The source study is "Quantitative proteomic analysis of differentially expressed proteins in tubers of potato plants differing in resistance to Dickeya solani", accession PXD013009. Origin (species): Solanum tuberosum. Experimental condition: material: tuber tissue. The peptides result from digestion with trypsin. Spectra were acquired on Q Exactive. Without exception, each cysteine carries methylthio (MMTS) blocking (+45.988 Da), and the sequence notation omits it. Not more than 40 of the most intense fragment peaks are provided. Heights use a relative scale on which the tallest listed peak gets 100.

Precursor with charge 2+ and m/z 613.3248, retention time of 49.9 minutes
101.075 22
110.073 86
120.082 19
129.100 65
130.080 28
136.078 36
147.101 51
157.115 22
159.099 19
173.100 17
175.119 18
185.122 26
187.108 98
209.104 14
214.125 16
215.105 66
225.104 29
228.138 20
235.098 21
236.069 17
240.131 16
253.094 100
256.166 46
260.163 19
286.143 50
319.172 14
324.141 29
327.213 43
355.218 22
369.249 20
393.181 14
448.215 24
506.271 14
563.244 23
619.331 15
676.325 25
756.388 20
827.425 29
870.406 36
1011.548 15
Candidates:
  DVALAHLETEK (99%)
Modifications: none | Formula: C53H88N14O19 | Intensity explained: 35% | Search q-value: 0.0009 | Source protein: Remorin (KY290_002263, A0ABQ7WPJ6) | Location: 53-63 | Taxon: Solanum tuberosum | Residues the ladder does not order: D1-V2, L7-K11
Marked peaks: 619.331 is y5, 756.388 is y6 +H, 827.425 is y7 +A, 1011.548 is y9 +AL, 506.271 is y9^2, 215.105 is b2 +DV, 286.143 is b3 +A, 187.108 is a2, 256.166 is int. ALA, 110.073 is Imm-H
Apparently also in the isolation window: DHASVQLNVGHLDESGR (3+, m/z 611.97): 175.119 is y1, 253.094 is b2, 319.172 is y3, 448.215 is y4, 563.244 is y5, 676.325 is y6, 870.406 is y8